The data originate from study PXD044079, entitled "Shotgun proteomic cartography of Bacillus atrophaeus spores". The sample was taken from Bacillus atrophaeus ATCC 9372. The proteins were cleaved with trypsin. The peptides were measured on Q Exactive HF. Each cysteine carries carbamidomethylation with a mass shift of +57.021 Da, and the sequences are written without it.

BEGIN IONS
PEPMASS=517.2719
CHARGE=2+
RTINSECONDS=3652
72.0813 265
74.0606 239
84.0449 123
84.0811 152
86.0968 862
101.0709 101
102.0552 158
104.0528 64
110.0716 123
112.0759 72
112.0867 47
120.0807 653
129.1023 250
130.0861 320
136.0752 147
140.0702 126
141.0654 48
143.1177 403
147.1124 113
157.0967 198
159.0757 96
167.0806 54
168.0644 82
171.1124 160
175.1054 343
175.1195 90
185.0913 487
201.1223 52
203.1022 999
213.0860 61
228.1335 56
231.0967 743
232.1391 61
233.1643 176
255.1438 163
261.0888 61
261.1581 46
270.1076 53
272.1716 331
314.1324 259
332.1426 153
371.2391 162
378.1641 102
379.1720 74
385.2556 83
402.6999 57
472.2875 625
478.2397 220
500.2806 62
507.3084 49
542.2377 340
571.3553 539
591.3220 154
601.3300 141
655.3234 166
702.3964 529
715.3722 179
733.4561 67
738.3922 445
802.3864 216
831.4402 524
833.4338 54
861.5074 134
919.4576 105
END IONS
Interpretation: TTEMVSIPR, probability 99%
Mods: none | Chemical formula: C43H76N12O15S | Mass error: +1.8 ppm | Backbone bonds with an ion: 7 of 8 | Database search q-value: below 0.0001 | Protein match: Polyisoprenyl-teichoic acid--peptidoglycan teichoic acid transferase TagU (tagU, A0ABM5M1T4) | Taxon: Bacillus atrophaeus | Order taken from the database: none
Interpreted peaks: 203.1022 -> b2, 86.0968 -> imm. L/I, 231.0967 -> internal TE, 472.2875 -> y4, 571.3553 -> y5, 702.3964 -> y6, 831.4402 -> y7, 185.0913 -> b2-H2O, 175.1054 -> a2, 272.1716 -> y2, 72.0813 -> imm. V, 314.1324 -> b3-H2O, 74.0606 -> a1, 255.1438 -> y2-NH3, 102.0552 -> imm. E, 332.1426 -> b3, 84.0449 -> imm. E-H2O, 175.1195 -> y1, 385.2556 -> y3, 104.0528 -> imm. M, 213.0860 -> internal TE-H2O, 261.0888 -> internal EM, 228.1335 -> y4-NH3++, 201.1223 -> internal SI, 112.0867 -> imm. R-NH3
Apparently also in the isolation window: LGFNTEPVR (2+, m/z 516.78): 171.1124 -> b2, 371.2391 -> y3, 500.2806 -> y4, 601.3300 -> y5, 715.3722 -> y6, 919.4576 -> y8